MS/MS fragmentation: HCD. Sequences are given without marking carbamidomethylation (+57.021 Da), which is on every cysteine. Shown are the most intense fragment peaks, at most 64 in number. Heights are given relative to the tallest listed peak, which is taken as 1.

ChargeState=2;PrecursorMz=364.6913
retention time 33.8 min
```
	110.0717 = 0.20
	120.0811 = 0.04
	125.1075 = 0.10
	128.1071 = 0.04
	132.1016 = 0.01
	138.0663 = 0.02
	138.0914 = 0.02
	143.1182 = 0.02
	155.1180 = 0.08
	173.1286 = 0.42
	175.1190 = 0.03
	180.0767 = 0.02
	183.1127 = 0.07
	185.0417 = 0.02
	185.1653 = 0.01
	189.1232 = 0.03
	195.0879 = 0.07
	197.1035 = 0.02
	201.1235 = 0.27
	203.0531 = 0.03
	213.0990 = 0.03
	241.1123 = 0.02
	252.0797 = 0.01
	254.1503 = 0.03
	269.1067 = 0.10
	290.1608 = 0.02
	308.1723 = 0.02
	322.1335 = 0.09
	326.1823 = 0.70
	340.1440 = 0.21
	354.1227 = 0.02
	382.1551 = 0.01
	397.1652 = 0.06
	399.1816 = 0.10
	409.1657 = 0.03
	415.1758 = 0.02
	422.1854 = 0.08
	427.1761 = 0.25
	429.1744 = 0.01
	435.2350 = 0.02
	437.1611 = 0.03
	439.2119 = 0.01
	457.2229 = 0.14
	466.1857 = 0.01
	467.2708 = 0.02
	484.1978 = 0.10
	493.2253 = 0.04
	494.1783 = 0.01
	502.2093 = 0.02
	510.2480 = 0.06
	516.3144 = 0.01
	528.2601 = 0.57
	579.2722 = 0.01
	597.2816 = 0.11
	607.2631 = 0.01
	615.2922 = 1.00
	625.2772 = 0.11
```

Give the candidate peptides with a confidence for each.
LSAMHGL, 99%

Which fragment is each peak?
110.07,imm. H
132.10,y1
173.13,a2
183.11,b2-H2O
189.12,y2
195.09,internal HG
201.12,b2
241.11,internal MH-CO
254.15,b3-H2O
269.11,internal MH
308.17,y3-H2O
326.18,y3
340.14,internal AMH
397.17,internal AMHG
427.18,internal SAMH
439.21,y4-H2O
457.22,y4
528.26,y5
579.27,b6-H2O
597.28,b6
615.29,y6

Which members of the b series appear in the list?
b2 and b6.

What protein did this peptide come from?
Small ribosomal subunit protein uS11m (MRPS11, P82912), residues 159 to 165.

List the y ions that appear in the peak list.
y1, y2, y3, y4, y5 and y6.